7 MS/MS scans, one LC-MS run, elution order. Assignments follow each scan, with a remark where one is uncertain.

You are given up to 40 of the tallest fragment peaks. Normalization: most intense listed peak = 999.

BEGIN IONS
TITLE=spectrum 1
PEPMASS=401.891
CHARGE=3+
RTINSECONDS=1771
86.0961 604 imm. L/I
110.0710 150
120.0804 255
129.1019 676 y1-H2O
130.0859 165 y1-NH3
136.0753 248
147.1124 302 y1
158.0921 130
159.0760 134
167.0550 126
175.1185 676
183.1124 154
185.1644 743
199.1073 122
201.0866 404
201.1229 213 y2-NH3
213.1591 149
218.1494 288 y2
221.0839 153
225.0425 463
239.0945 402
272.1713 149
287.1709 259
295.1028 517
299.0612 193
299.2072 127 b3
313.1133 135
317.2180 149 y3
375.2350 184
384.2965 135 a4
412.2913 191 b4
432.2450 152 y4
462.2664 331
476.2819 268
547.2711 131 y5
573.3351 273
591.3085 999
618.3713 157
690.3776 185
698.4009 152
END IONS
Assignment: KLGITGSDDVAK
Certainty: near certain, 99%
Calculated monoisotopic mass: 1202.6507 Da

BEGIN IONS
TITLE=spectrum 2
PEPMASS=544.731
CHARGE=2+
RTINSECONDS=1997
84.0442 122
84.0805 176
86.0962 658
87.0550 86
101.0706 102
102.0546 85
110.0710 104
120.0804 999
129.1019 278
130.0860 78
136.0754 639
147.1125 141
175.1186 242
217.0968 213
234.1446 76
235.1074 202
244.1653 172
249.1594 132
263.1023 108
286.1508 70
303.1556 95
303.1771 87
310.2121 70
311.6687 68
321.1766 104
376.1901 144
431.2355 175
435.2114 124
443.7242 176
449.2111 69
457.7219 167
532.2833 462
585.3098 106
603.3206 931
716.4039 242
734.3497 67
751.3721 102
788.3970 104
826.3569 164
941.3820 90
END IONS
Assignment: no confident match

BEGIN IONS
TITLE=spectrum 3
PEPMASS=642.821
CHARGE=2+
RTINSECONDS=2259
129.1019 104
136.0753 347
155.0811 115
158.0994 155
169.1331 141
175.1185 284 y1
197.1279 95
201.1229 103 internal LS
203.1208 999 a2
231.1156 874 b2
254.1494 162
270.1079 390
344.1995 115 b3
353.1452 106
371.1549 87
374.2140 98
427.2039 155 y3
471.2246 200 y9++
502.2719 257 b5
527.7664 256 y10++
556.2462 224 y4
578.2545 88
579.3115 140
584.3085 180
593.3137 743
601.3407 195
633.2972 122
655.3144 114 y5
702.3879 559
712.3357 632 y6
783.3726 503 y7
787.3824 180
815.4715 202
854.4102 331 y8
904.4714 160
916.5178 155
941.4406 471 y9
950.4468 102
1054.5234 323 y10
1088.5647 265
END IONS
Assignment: MVLSAAGVEHDR
Certainty: near certain, 99%
Calculated monoisotopic mass: 1283.6292 Da

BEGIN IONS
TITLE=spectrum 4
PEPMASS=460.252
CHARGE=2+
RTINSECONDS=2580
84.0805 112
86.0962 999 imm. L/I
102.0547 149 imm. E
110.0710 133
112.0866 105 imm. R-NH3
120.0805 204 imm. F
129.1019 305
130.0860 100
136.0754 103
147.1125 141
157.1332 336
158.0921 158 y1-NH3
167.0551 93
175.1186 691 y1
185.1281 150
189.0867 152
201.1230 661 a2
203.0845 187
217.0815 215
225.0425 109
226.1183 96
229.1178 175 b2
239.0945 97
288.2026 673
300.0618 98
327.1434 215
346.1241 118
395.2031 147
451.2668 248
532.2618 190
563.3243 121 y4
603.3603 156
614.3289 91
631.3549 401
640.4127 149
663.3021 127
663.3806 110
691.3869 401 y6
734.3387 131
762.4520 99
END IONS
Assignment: VEGAQLFR
Certainty: long shot, 35%

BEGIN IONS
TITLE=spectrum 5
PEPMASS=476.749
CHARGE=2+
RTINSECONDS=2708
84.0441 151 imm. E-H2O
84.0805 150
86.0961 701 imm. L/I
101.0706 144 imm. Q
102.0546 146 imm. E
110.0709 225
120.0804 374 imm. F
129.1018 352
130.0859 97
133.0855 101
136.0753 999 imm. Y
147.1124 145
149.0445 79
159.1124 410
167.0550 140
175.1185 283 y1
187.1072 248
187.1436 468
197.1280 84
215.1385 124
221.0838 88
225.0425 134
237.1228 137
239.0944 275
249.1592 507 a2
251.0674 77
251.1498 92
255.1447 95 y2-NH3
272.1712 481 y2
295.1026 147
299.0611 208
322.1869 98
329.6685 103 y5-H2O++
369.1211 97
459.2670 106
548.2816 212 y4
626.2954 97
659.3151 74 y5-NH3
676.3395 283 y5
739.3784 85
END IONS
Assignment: YLQFEPR
Certainty: likely, 75%

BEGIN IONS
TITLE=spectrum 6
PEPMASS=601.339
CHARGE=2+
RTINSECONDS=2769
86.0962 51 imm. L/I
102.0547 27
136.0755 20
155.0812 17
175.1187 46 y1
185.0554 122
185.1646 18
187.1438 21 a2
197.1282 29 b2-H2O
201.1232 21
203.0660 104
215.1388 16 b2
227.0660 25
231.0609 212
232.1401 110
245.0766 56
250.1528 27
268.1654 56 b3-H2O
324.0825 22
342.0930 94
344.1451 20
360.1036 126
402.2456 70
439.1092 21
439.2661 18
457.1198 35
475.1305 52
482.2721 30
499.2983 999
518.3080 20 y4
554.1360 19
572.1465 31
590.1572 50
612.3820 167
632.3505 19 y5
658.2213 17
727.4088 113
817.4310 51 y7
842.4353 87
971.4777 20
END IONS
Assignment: ITAVGQNPVFR
Certainty: very likely, 90%
Calculated monoisotopic mass: 1200.6615 Da

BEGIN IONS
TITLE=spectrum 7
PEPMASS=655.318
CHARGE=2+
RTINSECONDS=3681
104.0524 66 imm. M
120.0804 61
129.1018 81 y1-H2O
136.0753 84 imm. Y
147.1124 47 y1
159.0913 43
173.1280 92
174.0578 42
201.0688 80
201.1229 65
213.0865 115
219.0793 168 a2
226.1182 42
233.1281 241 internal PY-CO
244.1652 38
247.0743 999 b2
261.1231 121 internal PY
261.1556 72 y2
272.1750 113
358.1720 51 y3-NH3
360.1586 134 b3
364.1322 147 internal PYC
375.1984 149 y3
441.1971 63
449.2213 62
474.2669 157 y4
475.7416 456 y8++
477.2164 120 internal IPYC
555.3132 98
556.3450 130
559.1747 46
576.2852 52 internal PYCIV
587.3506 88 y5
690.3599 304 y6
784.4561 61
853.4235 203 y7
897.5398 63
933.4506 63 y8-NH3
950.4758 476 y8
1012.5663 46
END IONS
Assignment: MDIPYCIVNNK
Certainty: near certain, 99%
Calculated monoisotopic mass: 1308.6206 Da

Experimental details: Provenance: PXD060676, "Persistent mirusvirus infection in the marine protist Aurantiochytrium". Conditions of this sample: organism: Aurantiochytrium limacinum; strain: ATCC MYA-1381. For digestion, trypsin was used. Peptides were fragmented with HCD and the spectra were recorded on Orbitrap Fusion Lumos.